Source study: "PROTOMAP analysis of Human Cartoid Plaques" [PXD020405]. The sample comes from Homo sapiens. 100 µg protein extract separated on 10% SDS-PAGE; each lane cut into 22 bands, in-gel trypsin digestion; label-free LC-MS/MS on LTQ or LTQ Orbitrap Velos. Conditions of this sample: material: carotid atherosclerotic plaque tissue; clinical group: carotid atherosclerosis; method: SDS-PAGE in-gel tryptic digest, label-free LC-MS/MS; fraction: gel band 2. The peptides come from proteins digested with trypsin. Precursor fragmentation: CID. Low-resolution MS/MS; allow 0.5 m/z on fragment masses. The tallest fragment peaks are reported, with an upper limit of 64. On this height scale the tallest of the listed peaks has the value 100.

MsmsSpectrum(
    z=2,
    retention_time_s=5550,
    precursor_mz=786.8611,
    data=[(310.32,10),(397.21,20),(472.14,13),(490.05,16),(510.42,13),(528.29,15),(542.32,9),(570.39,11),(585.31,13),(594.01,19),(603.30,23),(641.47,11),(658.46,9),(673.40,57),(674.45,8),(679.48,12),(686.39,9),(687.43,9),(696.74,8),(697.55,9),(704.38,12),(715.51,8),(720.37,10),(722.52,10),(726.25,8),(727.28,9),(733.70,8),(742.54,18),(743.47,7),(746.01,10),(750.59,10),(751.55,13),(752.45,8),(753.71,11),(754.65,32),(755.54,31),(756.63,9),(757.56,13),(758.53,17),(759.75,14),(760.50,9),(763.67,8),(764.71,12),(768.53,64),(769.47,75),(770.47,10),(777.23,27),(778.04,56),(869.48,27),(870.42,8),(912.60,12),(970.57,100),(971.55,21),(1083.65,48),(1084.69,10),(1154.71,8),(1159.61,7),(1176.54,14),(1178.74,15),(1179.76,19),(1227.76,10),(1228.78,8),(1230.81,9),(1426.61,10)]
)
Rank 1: DTDSAITNC[Propionamide]ALSYK (favoured)
Precursor neutral mass: 1571.708 Da
Peaks accounted for: 310.32 y2+, 397.21 y3+, 472.14 b5-H2O+, 510.42 y4+, 542.32 y9++, 585.31 b6-H2O+, 603.30 b6+, 686.39 b7-H2O+, 704.38 b7+, 778.04 prec-H2O++, 869.48 y7+, 870.42 y7+ isotope, 970.57 y8+, 971.55 y8+ isotope, 1083.65 y9+, 1084.69 y9+ isotope, 1154.71 y10+, 1159.61 b11-NH3+, 1176.54 b11+, 1426.61 b13+